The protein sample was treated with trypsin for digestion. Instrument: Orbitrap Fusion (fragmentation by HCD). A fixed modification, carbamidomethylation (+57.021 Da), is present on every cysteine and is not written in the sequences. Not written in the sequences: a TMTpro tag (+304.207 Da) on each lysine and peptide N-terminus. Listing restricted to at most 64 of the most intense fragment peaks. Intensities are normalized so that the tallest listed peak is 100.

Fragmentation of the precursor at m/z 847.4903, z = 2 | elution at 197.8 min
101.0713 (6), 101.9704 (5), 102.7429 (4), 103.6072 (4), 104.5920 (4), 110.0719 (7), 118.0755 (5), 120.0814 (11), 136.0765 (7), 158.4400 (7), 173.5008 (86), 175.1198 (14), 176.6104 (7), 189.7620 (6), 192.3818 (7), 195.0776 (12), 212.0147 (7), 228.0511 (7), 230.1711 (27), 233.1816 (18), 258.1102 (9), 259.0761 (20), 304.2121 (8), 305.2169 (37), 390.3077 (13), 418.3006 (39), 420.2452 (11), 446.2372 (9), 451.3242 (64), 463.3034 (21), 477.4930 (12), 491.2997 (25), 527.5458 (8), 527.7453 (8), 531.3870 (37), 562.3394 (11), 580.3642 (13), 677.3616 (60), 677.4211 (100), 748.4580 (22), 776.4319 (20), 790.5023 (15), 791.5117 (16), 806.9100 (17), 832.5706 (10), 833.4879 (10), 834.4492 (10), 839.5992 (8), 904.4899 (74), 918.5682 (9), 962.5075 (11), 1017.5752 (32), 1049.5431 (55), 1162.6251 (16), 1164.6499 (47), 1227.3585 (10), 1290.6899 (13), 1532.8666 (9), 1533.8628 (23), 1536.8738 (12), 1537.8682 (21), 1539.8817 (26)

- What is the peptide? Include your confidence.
  WADVQLPEK
Confidence: 99%

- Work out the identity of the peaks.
    101.0713 imm(Q)
  305.2169 tag ion
  451.3242 y1
  463.3034 a1
  491.2997 b1
  562.3394 b2
  580.3642 y2
  677.3616 b3
  677.4211 y3
  776.4319 b4
  790.5023 y4
  904.4899 b5
  918.5682 y5
  1017.5752 b6

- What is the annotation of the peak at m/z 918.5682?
  m/z 918.5682 is y5: the last 5 residues (QLPEK), charge 1+.

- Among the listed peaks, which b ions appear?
  b1, b2, b3, b4, b5 and b6.

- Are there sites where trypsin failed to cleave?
  The peptide contains none.